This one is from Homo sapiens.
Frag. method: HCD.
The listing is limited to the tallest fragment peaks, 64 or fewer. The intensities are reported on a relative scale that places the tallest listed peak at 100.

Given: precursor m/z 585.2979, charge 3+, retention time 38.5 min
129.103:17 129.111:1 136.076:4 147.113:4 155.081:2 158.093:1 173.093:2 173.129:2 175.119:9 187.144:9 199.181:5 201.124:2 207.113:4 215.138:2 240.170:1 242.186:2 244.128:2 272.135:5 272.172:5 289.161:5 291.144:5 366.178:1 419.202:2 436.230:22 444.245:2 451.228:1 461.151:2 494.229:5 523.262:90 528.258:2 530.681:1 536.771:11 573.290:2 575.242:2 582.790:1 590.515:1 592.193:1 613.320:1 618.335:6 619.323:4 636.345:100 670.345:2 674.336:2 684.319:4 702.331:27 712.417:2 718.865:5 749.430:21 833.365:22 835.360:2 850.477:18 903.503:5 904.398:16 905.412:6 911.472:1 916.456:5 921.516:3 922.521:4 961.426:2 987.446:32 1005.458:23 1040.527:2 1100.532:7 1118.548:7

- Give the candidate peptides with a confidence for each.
  KLSDEEMATILSFNR
Conf.: 0.99
Alternative assignments: n/a

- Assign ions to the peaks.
  175.119 y1
289.161 y2
436.230 y3
523.262 y4
636.345 y5
749.430 y6
850.477 y7
921.516 y8
242.186 b2
444.245 b4
573.290 b5
702.331 b6
833.365 b7
1005.458 b9
1118.548 b10
158.093 y1-NH3
272.135 y2-NH3
419.202 y3-NH3
618.335 y5-H2O
619.323 y5-NH3
903.503 y8-H2O
582.790 y10-NH3++
684.319 b6-H2O
987.446 b9-H2O
494.229 b9-H2O++
1100.532 b10-H2O
674.336 a6
155.081 AT-H2O internal
173.093 AT internal
173.129 LS-CO internal
187.144 TI-CO internal
201.124 LS internal
215.138 TI internal
461.151 SDEE internal

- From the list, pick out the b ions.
  b2, b4, b5, b6, b7, b9 and b10.

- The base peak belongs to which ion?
  That's y5 at m/z 636.345, in other words the last 5 residues (LSFNR), charge 1+.